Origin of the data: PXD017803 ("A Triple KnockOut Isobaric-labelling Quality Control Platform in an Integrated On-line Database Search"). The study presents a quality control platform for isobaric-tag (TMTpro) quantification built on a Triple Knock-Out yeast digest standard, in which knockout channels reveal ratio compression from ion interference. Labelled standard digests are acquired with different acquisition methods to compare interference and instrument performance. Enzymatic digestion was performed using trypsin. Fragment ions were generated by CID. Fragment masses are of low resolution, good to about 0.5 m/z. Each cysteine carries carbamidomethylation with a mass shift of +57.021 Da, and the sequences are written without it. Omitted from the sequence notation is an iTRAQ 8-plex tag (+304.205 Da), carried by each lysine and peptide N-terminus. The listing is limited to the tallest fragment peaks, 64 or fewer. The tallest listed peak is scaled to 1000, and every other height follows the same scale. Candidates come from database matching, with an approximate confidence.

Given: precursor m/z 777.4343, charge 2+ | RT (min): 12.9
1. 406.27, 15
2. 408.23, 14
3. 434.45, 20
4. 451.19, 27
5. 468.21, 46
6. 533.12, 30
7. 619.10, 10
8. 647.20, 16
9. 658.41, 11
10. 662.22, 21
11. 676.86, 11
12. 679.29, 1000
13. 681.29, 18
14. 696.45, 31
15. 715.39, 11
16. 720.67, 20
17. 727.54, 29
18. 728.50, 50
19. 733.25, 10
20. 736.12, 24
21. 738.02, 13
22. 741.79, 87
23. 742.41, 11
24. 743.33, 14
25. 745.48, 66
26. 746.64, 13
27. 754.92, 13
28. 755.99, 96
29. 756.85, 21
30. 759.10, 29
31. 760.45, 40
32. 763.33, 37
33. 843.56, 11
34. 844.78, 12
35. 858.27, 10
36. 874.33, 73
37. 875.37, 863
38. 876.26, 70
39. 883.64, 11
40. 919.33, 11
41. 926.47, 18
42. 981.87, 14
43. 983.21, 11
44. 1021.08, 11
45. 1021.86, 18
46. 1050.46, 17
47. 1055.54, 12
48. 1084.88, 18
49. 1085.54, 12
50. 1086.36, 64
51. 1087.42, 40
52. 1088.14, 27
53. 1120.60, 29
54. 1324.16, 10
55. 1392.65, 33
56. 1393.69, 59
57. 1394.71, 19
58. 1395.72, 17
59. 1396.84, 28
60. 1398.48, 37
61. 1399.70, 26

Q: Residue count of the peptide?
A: Peptide length = 11 residues.

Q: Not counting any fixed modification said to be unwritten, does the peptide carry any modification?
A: No, none to report.

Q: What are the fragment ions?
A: y4 (468.21); y6 (679.29); y10 (1120.60); b2 (533.12); b4 (760.45); b5 (875.37); b7 (1086.36); y4-NH3 (451.19); y6-NH3 (662.22); b5 13C (876.26); b7 13C (1087.42)

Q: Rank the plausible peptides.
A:
  EVNLDPNPPVR (confidence 99%)